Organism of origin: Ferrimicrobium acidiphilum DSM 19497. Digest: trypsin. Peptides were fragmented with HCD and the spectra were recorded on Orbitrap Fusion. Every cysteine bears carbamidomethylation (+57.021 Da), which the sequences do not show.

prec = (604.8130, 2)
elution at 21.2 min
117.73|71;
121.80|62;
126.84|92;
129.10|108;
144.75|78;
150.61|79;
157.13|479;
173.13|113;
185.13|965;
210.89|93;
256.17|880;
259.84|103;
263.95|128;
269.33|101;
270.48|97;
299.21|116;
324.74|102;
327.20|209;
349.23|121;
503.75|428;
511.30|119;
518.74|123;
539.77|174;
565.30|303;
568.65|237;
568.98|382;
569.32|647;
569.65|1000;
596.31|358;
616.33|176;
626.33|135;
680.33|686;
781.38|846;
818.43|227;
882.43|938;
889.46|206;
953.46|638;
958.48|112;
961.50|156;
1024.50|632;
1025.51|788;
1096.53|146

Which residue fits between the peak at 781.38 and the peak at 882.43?
gap=101.05; residue=threonine (T); residue mass=101.05

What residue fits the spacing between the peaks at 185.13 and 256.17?
The two peaks differ by 71.04; this matches alanine (A), residue mass 71.04.

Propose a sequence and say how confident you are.
LAAATTN[+0.9840]SAM[+15.9949]IK
Confidence in the match: very strong

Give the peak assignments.
y1-H2O (129.10) | a2 (157.13) | b2 (185.13) | b3 (256.17) | a4 (299.21) | b4 (327.20) | y10-H2O^2 (503.75) | b6-H2O (511.30) | y5 (565.30) | y6-CH4SO (616.33) | y6 (680.33) | y7 (781.38) | y8-CH4SO (818.43) | y8 (882.43) | y9-CH4SO (889.46) | y9 (953.46) | y10 (1024.50) | y10 isotope (1025.51)

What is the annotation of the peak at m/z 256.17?
You are looking at b3 at m/z 256.17, which corresponds to the first 3 residues (LAA), charge 1+.